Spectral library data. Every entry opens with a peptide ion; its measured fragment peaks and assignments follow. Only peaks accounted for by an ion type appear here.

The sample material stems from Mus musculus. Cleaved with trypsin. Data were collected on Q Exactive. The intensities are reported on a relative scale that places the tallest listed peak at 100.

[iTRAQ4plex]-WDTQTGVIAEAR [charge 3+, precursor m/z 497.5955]
145.108	28	whole tag
158.092	14	y1-NH3
175.119	51	y1
229.130	14	y2-NH3
246.156	62	y2
331.188	16	b1
375.198	23	y3
446.240	80	y4
529.253	25	b3-H2O
547.263	22	b3
559.320	100	y5
657.311	8	b4-H2O
658.390	17	y6
675.323	26	b4
715.411	28	y7
758.360	8	b5-H2O
815.381	20	b6-H2O
816.371	8	b6-NH3
816.457	15	y8
833.391	30	b6
Probability: 99%

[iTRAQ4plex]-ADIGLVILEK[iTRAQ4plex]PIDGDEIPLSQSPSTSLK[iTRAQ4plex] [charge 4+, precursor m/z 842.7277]
145.108	30	whole tag
183.149	52	int(PI-CO)
201.123	11	int(LS)
211.144	31	int(PI)
216.098	16	int(SQ)
280.165	15	int(PLS-H2O)
291.215	99	y1
298.176	20	int(PLS)
331.173	52	b2
402.247	11	int(EK[iTRAQ4plex])
404.299	40	y2
416.262	12	a3
444.258	28	b3
491.332	27	y3
498.219	13	int(PIDGD)
501.279	53	b4
513.267	11	int(PLSQS)
515.332	17	int(LEK[iTRAQ4plex])
586.368	16	a5
592.377	19	y4
614.363	80	b5
628.416	14	int(ILEK[iTRAQ4plex])
670.923	29	b10^2
679.410	24	y5
713.431	74	b6
776.463	100	y6
826.516	27	b7
833.508	18	b13^2
863.495	45	y7
919.531	24	b15^2
984.053	45	b16^2
1288.726	13	y11
1340.844	10	b10
Probability: 99%